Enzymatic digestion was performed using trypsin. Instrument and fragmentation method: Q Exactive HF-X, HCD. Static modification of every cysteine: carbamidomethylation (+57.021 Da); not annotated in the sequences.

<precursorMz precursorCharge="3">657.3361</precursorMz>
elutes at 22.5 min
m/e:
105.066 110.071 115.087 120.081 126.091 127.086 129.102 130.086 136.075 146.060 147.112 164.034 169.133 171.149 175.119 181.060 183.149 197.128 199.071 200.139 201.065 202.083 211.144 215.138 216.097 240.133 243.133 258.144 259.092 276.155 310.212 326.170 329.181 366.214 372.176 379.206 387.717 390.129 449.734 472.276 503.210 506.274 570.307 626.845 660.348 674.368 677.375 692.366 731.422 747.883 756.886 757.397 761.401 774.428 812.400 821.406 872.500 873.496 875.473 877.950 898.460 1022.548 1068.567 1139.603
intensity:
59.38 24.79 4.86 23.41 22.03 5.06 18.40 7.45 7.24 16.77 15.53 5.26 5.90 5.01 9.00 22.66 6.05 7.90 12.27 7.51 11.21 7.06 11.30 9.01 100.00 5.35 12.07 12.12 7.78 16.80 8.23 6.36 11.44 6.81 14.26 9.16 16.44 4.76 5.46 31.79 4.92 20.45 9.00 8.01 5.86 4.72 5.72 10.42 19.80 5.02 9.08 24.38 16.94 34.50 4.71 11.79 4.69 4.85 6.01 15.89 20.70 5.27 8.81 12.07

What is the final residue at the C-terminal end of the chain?
Lysine [K].

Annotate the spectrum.
- y1, 147.112
- y2, 276.155
- y4, 472.276
- y6, 674.368
- y7, 761.401
- y8, 898.460
- y8++, 449.734
- y9, 1068.567
- y10, 1139.603
- y10++, 570.307
- y11++, 626.845
- y12++, 692.366
- y13++, 756.886
- y14++, 821.406
- y15++, 877.950
- b2, 216.097
- b3, 329.181
- y1-H2O, 129.102
- y1-NH3, 130.086
- y2-H2O, 258.144
- y13-H2O++, 747.883
- y14-H2O++, 812.400
- b2-NH3, 199.071
- internal-PV-CO, 169.133
- internal-PV, 197.128
- internal-LE-CO, 215.138
- internal-LE, 243.133
- internal-EE, 259.092
- internal-PVE, 326.170
- internal-LEE, 372.176
- internal-AK(+42.01)H, 379.206
- internal-EEM, 390.129
- immonium H, 110.071
- immonium K(ac)-NH3, 126.091

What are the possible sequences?
SQLEEMLAK(+42.01)HSTTPVEK
Conf.: high

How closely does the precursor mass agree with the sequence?
The calculated value is m/z 657.3348, and the resulting error is +1.9 ppm.

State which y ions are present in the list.
y1, y2, y4, y6, y7, y8, y9, y10, y11, y12, y13, y14 and y15.